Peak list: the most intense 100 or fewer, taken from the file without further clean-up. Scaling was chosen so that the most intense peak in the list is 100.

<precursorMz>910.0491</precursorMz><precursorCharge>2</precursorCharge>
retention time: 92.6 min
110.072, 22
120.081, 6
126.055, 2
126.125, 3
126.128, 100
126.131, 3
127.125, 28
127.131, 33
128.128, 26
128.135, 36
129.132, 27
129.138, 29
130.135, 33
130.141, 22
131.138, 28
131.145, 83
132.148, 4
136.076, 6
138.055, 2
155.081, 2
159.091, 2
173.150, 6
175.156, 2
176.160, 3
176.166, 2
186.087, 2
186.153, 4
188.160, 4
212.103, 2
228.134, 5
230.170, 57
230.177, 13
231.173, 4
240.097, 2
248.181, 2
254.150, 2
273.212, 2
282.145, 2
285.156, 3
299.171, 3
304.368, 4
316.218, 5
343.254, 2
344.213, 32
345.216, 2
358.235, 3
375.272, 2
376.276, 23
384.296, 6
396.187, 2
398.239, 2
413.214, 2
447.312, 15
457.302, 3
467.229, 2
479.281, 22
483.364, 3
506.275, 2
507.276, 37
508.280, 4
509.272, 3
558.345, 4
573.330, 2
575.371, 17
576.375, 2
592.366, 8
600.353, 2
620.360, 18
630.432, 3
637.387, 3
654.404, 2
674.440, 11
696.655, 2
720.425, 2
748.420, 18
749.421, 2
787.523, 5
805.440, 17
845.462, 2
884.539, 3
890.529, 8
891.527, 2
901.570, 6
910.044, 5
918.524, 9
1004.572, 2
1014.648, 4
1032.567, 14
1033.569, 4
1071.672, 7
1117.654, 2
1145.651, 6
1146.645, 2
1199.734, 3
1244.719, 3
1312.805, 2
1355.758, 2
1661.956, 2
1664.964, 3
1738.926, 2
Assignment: [+229.1629]-NYIQGINLVQAK[+229.1629] (0.99)
Formula: C77[13C]8H141N19[15N]2O22
Error: +3.7 ppm
Backbone bonds with an ion: 11 of 11
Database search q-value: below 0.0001
Neutral mass: 1818.084 Da
Peak annotations: 126.13 = tag reporter, 126.13 = tag reporter, 126.13 = tag reporter, 127.13 = tag reporter, 127.13 = tag reporter, 128.13 = tag reporter, 128.14 = tag reporter, 129.13 = tag reporter, 129.14 = tag reporter, 130.14 = tag reporter, 130.14 = tag reporter, 131.14 = tag reporter, 131.15 = tag reporter, 132.15 = tag reporter iso1, 136.08 = Imm-Y, 186.09 = internal QG, 228.13 = internal IN, 230.17 = cleaved tag, 231.17 = cleaved tag iso1, 285.16 = internal GIN, 299.17 = internal IQG, 316.22 = a(1), 344.21 = b(1), 345.22 = b(1) iso1, 376.28 = y(1), 398.24 = internal GINL, 413.21 = internal QGIN, 447.31 = y(2), 479.28 = a(2), 507.28 = b(2), 508.28 = b(2) iso1, 558.35 = y(3)-NH3, 575.37 = y(3), 576.38 = y(3) iso1, 592.37 = a(3), 620.36 = b(3), 674.44 = y(4), 720.43 = a(4), 748.42 = b(4), 749.42 = b(4) iso1, 787.52 = y(5), 805.44 = b(5), 884.54 = y(6)-NH3, 890.53 = a(6), 891.53 = a(6) iso1, 901.57 = y(6), 910.04 = precursor(2+), 918.52 = b(6), 1004.57 = a(7), 1014.65 = y(7), 1032.57 = b(7), 1033.57 = b(7) iso1, 1071.67 = y(8), 1117.65 = a(8), 1145.65 = b(8), 1146.65 = b(8) iso1, 1199.73 = y(9), 1244.72 = b(9), 1312.81 = y(10), 1355.76 = b(10)-NH3

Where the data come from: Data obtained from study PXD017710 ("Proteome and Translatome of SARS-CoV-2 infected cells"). Sample from Homo sapiens. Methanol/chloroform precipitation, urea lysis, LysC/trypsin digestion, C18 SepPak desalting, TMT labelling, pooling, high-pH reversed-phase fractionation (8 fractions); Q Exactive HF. Recorded for this sample: run type: fraction series; material: cells; fraction: 7. The proteins underwent trypsin digestion. Fragment spectra were generated by HCD and measured on Q Exactive HF.